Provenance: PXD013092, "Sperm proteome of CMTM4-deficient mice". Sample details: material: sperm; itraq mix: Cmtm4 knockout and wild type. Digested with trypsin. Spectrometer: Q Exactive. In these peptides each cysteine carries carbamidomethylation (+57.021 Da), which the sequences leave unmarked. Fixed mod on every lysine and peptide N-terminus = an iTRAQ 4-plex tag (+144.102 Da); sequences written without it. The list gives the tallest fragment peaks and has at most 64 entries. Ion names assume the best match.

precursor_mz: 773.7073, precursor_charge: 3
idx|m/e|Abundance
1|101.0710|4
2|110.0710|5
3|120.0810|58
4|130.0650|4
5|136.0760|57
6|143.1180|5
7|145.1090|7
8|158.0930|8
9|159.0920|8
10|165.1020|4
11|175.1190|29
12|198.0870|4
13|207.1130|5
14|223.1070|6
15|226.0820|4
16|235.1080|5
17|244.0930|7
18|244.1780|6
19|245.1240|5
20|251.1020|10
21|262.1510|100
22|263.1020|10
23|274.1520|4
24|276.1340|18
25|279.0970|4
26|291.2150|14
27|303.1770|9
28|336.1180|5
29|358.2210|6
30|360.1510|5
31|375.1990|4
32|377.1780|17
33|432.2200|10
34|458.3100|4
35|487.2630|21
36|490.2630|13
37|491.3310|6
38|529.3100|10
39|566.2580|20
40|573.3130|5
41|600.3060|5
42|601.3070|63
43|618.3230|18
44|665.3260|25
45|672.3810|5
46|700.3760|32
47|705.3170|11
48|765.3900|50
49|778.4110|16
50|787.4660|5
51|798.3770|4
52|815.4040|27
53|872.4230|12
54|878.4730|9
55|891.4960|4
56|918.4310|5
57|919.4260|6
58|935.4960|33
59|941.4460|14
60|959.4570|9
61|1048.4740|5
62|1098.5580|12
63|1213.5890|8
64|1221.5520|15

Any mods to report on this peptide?
Yes, as follows: deamidation on N17.

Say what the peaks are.
y2	262.1510
b4	601.3070
F immonium	120.0810
Y immonium	136.0760
y6	765.3900
y8	935.4960
b5	700.3760
y1	175.1190
b6	815.4040
b3	487.2630
FQ internal	276.1340
y5	618.3230
y3	377.1780
b10	1221.5520
b8-H2O	941.4460
y4	490.2630
b7	872.4230
y9	1098.5580
DY-CO internal	251.1020
FD internal	263.1020
y7	878.4730
b8	959.4570
y10	1213.5890
y1-NH3	158.0930
intact tag	145.1090
NE internal	244.0930
b2	358.2210
b1	244.1780
DYG internal	336.1180
a5	672.3810
y2-NH3	245.1240
y3-NH3	360.1510
y5-H2O	600.3060
SF-CO internal	207.1130
SF internal	235.1080
a4	573.3130
DY internal	279.0970
NE-H2O internal	226.0820
Q immonium	101.0710
b6-NH3	798.3770

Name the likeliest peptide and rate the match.
VNENVDGSFDYGIFQIN[Deamidated]SR
Confidence: very high

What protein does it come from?
Lysozyme-like protein 6 (Lyzl6, Q9DA11), residues 62 to 80.

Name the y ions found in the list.
y1, y2, y3, y4, y5, y6, y7, y8, y9 and y10.

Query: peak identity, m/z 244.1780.
The peak at m/z 244.1780 comes from b1, that is, the first residue (V), charge 1+.